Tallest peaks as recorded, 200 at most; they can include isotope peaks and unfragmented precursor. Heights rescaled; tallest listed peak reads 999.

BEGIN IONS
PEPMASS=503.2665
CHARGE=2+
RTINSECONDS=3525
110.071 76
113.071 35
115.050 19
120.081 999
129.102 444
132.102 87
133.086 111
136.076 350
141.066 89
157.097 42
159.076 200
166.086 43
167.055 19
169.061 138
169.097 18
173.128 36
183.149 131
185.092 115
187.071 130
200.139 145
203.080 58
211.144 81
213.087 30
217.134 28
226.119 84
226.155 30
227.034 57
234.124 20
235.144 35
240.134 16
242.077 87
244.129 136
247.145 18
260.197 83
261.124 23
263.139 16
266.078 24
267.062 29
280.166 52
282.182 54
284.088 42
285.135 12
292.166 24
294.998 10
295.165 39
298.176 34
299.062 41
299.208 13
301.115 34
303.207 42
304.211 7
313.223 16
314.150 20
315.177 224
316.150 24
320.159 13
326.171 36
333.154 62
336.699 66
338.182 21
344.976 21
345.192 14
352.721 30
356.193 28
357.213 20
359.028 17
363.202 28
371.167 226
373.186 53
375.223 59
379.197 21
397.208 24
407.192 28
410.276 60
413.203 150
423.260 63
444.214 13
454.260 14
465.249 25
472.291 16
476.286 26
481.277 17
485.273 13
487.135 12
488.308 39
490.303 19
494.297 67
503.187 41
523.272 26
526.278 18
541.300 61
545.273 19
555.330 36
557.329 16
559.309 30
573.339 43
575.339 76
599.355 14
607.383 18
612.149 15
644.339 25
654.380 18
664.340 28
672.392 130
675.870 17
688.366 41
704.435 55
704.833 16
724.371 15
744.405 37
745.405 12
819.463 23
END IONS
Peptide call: DAFPSIDKI
Chance of being right: 0.99
Modifications: none
Theoretical neutral mass: 1004.5179 Da
Mass error: +0.6 ppm
Bond coverage: 7 of 8
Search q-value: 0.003
Measured neutral mass: 1004.518 Da
Order taken from the database: D1-A2
Peak annotations:
ion	m/z
y1	132.102
y2	260.197
y3	375.223
y4	488.308
y5	575.339
y6	672.392
y6++	336.699
y7	819.463
b2	187.071
y3-H2O	357.213
y5-H2O	557.329
y6-H2O	654.380
b2-H2O	169.061
a2	159.076
int(PSI-H2O)	280.166
int(PSI)	298.176
int(SID)	316.150
int(PSID)	413.203
int(PSIDK)	541.300
imm F	120.081

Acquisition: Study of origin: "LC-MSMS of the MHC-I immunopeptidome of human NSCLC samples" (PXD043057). The sample was prepared from Homo sapiens. Sample details: material: lung tumor tissue; clinical group: non-small cell lung carcinoma; extract: MHC class I immunoprecipitation (W6/32), eluted peptides. Was there a digestion step? No, the peptides were measured without protease treatment. The mass spectrometer was orbitrap.